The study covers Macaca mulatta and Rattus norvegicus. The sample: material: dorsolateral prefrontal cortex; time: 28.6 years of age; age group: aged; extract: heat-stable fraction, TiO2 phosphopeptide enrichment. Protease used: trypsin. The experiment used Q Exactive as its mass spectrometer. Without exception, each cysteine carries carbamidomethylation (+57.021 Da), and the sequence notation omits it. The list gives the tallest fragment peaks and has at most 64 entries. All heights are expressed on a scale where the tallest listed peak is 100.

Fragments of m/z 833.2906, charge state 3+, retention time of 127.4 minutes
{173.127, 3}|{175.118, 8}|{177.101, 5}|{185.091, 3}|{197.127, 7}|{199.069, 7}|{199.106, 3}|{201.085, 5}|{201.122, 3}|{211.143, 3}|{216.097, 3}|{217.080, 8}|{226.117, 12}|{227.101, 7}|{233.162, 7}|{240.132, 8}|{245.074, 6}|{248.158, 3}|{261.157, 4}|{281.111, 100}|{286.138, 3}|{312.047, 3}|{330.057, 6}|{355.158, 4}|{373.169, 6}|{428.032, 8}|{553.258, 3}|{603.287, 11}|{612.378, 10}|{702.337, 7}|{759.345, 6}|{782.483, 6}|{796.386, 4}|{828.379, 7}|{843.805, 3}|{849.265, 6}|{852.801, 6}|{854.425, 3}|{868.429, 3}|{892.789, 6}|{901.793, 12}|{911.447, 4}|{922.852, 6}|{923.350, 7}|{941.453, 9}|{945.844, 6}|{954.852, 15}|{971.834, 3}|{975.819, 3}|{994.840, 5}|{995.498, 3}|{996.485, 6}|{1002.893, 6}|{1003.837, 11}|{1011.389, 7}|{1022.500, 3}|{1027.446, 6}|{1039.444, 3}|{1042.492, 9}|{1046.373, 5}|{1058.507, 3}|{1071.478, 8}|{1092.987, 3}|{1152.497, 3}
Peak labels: 281.11: y2; 245.07: b2; 373.17: b3; 759.35: b6; 355.16: b3-H2O; 828.38: b7-H3PO4; 901.79: b15-H3PO4(2+); 1003.84: b17-H3PO4(2+); 217.08: a2
Sequence: DEKKEES[+79.9663]EES[+79.9663]DDDM[+15.9949]GFGLFD
ID confidence: 90%
Mods: phosphorylation on S7, phosphorylation on S10 and oxidation on M14
Formula: C96H142N22O50P2S
Calculated monoisotopic mass: 2496.8441 Da
Precursor error: +2.3 ppm
Explained intensity: 34%
Bonds covered: 4 of 19
Measured neutral mass: 2496.850 Da
Order not shown by the fragments: D1-E2, K4-E6, S7-L18, F19-D20